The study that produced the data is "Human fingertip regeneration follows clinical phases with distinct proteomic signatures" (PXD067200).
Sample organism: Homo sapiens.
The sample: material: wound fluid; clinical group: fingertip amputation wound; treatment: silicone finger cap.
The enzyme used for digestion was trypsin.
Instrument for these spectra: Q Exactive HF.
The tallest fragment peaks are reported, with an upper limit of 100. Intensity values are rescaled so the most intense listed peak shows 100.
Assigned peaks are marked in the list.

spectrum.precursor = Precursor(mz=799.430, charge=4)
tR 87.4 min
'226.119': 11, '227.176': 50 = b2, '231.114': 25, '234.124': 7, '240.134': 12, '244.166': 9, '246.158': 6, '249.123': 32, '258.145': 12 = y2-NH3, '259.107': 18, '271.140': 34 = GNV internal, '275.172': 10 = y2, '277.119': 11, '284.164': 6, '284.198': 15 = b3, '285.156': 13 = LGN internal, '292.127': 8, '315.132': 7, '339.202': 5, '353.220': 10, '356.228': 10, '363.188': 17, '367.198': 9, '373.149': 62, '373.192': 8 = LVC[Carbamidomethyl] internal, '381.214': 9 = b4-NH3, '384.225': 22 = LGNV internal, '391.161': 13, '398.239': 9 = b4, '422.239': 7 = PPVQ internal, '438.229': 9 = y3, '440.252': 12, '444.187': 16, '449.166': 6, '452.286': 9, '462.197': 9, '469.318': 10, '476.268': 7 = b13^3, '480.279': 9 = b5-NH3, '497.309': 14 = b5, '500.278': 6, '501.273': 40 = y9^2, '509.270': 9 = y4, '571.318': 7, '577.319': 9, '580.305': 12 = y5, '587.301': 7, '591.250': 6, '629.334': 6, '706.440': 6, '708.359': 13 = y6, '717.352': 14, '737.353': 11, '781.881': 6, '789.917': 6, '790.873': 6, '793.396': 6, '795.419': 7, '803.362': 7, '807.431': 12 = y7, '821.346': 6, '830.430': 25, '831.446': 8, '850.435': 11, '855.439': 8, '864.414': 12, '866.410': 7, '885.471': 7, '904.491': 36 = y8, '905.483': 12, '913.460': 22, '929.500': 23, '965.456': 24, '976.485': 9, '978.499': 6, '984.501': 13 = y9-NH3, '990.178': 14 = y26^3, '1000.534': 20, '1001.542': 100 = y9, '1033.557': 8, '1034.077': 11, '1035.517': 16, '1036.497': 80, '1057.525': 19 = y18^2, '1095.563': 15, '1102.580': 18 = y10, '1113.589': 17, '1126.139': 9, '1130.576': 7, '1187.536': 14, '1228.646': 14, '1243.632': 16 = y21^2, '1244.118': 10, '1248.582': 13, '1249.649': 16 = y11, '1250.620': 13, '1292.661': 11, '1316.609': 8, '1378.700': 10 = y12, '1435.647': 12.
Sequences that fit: {"LLGNVLVC[Carbamidomethyl]VLAHHFGK[Carboxymethyl]EFTPPVQAAYQK": "moderate"}
Observed mass: 3193.691 Da